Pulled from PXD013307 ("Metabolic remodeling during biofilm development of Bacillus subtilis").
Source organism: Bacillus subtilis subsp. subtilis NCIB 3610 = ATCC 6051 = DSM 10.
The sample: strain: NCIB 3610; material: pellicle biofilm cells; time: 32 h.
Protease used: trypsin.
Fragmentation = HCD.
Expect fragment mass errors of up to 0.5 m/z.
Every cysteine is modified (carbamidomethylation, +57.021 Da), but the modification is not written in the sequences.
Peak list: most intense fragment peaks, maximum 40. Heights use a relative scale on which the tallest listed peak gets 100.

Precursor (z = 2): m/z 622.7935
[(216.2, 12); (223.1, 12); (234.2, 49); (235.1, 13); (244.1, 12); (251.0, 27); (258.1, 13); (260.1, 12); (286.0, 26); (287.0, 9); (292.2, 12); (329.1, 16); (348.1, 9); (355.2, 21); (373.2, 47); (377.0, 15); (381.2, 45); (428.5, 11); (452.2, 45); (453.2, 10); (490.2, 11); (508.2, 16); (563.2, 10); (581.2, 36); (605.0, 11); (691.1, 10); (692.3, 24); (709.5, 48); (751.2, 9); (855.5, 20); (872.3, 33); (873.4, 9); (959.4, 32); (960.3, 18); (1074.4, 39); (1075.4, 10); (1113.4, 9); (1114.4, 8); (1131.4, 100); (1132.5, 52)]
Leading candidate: IGDSYQEAFSK, probability 99%
Mods: none | Theoretical neutral mass: 1243.5721 Da | Precursor error: +0.3 ppm | Backbone bonds with an ion: 9 of 10 | Taxon: Bacillus subtilis | Residues whose order the peaks leave open: S10-K11
Interpreted peaks: 1131.4 is y10+, 1132.5 is y10+ iso1, 234.2 is y2+, 709.5 is y6+, 373.2 is b4+, 381.2 is y3+, 452.2 is y4+, 1074.4 is y9+, 581.2 is y5+, 872.3 is y7+, 959.4 is y8+, 286.0 is b3+, 692.3 is y6-NH3+, 355.2 is b4-H2O+, 960.3 is y8+ iso1, 508.2 is a5+, 258.1 is a3+, 216.2 is y2-H2O+, 1075.4 is y9+ iso1, 453.2 is y4+ iso1, 563.2 is y5-H2O+, 1113.4 is y10-H2O+, 873.4 is y7+ iso1